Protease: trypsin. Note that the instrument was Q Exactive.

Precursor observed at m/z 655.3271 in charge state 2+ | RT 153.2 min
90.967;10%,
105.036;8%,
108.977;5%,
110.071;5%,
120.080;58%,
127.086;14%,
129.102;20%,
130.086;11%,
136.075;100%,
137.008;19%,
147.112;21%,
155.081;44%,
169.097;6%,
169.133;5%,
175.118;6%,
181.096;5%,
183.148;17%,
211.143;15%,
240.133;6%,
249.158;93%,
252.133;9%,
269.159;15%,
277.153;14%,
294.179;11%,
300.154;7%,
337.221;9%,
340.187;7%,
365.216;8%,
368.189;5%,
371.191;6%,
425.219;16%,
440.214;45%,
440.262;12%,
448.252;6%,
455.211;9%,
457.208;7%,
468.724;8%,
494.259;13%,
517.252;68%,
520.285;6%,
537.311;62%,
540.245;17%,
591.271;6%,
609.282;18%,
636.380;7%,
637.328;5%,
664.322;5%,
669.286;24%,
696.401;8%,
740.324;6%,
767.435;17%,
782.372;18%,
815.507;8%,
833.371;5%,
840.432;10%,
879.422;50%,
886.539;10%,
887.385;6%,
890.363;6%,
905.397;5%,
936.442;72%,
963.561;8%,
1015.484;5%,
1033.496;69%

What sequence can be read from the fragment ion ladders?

Given a precursor m/z of 655.3271 and a charge of 2+, the neutral mass equals 1308.640 Da.

The y series is read from the C-terminus and starts from water plus a proton (19.018):
y1 147.112: +128.094 = K
y2 294.179: +147.067 = F
y3 425.219: +131.040 = M
y4 540.245: +115.026 = D
y5 669.286: +129.041 = possibly E
y6 782.372: +113.086 = L/I
y7 879.422: +97.050 = P
y8 936.442: +57.020 = G
y9 1033.496: +97.054 = P
The last y ion falls 276.15 short of MH+, which corresponds to a gap that could be L/I + Y

Reading, N- to C-terminus: <276.15>PGPL<129.041>DMFK (unresolved stretches are given as masses). L = Leu or Ile.

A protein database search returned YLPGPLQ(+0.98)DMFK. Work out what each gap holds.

276.15: YL, 276.147 by calculation
129.041: Q(+0.98), 129.043 by calculation
The whole peptide comes to 1308.642 Da, against 1308.640 measured.

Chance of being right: 99%
Marked peaks: 120.080 imm F, 127.086 PG-CO internal, 129.102 y1-H2O+, 130.086 y1-NH3+, 136.075 imm Y, 147.112 y1+, 155.081 PG internal, 183.148 LP-CO internal, 211.143 LP internal, 249.158 a2+, 252.133 PGP internal, 277.153 b2+, 294.179 y2+, 340.187 PLQ(+0.98) internal, 365.216 LPGP internal, 425.219 y3+, 440.214 y7++, 455.211 PLQ(+0.98)D internal, 468.724 y8++, 494.259 PGPLQ(+0.98) internal, 517.252 y9++, 540.245 y4+, 609.282 PGPLQ(+0.98)D internal, 669.286 y5+, 782.372 y6+, 879.422 y7+, 936.442 y8+, 1015.484 y9-H2O+, 1033.496 y9+